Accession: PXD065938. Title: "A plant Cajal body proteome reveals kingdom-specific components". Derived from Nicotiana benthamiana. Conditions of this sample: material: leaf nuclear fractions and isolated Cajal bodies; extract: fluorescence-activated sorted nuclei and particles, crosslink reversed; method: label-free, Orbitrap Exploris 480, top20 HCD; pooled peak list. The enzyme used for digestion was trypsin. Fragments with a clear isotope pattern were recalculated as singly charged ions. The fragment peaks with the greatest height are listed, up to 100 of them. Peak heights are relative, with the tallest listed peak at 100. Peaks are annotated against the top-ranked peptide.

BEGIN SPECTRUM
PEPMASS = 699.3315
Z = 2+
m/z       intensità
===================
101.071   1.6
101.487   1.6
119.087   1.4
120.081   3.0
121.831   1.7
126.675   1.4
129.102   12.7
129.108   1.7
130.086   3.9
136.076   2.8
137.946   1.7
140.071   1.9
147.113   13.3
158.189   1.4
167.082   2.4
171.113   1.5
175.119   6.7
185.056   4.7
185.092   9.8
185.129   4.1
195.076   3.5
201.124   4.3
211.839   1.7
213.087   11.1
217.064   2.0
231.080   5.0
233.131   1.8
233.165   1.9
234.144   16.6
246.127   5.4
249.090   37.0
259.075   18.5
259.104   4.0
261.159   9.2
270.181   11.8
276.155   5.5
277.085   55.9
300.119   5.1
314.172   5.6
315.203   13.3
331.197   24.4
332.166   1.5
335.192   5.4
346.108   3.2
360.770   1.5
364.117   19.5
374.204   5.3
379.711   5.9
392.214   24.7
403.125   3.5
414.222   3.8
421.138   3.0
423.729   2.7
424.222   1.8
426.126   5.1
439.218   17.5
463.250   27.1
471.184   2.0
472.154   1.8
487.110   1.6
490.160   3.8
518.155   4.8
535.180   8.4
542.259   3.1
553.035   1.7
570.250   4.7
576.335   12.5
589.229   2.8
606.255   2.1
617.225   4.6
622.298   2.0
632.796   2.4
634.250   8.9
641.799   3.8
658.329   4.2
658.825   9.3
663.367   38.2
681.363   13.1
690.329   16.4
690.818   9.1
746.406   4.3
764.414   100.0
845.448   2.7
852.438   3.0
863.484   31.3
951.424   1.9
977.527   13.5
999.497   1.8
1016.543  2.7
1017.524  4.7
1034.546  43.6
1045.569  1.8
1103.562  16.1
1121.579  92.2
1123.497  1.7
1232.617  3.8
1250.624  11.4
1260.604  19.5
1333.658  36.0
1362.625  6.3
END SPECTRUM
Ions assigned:
| m/z | ion |
|---|---|
| 147.113 | y1 |
| 234.144 | y2 |
| 335.192 | y3 |
| 392.214 | y4 |
| 463.250 | y5 |
| 576.335 | y6 |
| 663.367 | y7 |
| 764.414 | y8 |
| 863.484 | y9 |
| 977.527 | y10 |
| 1034.546 | y11 |
| 1121.579 | y12 |
| 1250.624 | y13 |
| 277.085 | b2 |
| 364.117 | b3 |
| 421.138 | b4 |
| 535.180 | b5 |
| 634.250 | b6 |
| 129.102 | y1-H2O |
| 130.086 | y1-NH3 |
| 374.204 | y4-H2O |
| 746.406 | y8-H2O |
| 423.729 | y9-NH3^2+ |
| 1016.543 | y11-H2O |
| 1017.524 | y11-NH3 |
| 1103.562 | y12-H2O |
| 1232.617 | y13-H2O |
| 213.087 | b2-CH4SO |
| 259.075 | b2-H2O |
| 300.119 | b3-CH4SO |
| 346.108 | b3-H2O |
| 403.125 | b4-H2O |
| 471.184 | b5-CH4SO |
| 518.155 | b5-NH3 |
| 570.250 | b6-CH4SO |
| 617.225 | b6-NH3 |
| 249.090 | a2 |
| 606.255 | a6 |
| 690.329 | parent-H2O^2+ |
| 690.818 | parent-NH3^2+ |
| 185.129 | internal LA |
| 201.124 | internal VT |
| 259.104 | internal SGN |
Plausible peptides:
1. M(ox)ESGNVTSLAGTSK (prob. 99%)
Modifications: oxidation on M1
Mass error: -1.4 ppm
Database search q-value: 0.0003
Neutral mass: 1396.648 Da